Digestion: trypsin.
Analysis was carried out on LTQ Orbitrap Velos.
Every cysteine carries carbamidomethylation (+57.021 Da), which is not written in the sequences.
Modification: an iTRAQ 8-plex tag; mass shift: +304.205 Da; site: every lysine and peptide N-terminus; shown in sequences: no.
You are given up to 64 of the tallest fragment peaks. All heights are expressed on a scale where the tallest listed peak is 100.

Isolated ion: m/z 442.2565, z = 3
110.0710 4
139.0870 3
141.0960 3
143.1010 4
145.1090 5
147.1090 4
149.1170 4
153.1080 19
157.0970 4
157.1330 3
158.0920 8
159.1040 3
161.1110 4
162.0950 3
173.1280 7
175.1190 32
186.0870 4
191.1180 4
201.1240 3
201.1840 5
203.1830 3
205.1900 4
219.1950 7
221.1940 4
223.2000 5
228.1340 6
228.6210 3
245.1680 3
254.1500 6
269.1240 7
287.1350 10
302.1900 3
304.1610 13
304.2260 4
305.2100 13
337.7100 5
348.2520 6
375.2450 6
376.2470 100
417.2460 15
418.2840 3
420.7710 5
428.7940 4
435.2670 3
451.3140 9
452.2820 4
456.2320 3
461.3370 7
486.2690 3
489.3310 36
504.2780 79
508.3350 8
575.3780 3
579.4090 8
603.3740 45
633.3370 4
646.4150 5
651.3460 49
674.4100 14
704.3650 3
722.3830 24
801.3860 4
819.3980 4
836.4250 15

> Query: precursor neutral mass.
The m/z less the proton mass (1.00728), all multiplied by 3, is 1323.748 Da.

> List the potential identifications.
{"ALNAFSIER": "confident"}

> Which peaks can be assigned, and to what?
376.2470 b1 | 504.2780 y4 | 651.3460 y5 | 603.3740 b3 | 489.3310 b2 | 175.1190 y1 | 722.3830 y6 | 836.4250 y7 | 417.2460 y3 | 674.4100 b4 | 305.2100 intact tag | 304.1610 y2 | 287.1350 y2-NH3 | 158.0920 y1-NH3 | 173.1280 SI-CO internal | 461.3370 a2 | 228.1340 LN internal | 348.2520 a1 | 646.4150 a4 | 186.0870 NA internal | 633.3370 y5-H2O | 819.3980 y7-NH3 | 575.3780 a3 | 486.2690 y4-H2O | 201.1240 SI internal | 704.3650 y6-H2O

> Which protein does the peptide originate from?
Carbonic anhydrase (PTTT1_LOCUS47138, A0A8J9SF66), residues 128 to 136.